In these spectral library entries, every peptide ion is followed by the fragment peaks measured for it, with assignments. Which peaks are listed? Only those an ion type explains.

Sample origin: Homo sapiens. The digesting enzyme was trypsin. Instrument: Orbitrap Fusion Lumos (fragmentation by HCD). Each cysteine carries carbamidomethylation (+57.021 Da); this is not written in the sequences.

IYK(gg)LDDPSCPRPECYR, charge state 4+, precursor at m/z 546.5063
175.118	6	y1+
185.091	3	int(PS)
227.102	3	int(PE)
249.160	17	a2+
277.153	5	b2+
441.197	20	y10+++
471.256	2	int(K(gg)LD)
489.235	20	y7++
519.291	5	b3+
569.247	20	y8++
586.281	6	int(K(gg)LDD)
598.278	4	int(PSCPR)
612.766	28	y9++
636.294	9	y14+++
636.624	13	y14+++ iso1
652.286	8	y10-H2O++
652.783	11	y10-NH3++
661.293	100	y10++
690.646	8	y15+++
718.804	13	y11++
724.313	5	y5+
767.312	4	y12-H2O++
776.318	27	y12++
823.854	6	y13-H2O++
832.858	20	y13++
862.432	5	b6+
Chance of being right: 0.99

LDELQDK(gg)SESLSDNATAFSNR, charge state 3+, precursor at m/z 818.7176
175.119	16	y1+
229.118	47	b2+
242.150	29	int(LQ)
358.162	66	b3+
376.193	21	y3+
471.245	18	b4+
523.263	28	y4+
594.298	65	y5+
695.351	100	y6+
766.385	29	y7+
880.423	34	y8+
995.456	61	y9+
1082.490	91	y10+
Chance of being right: 0.99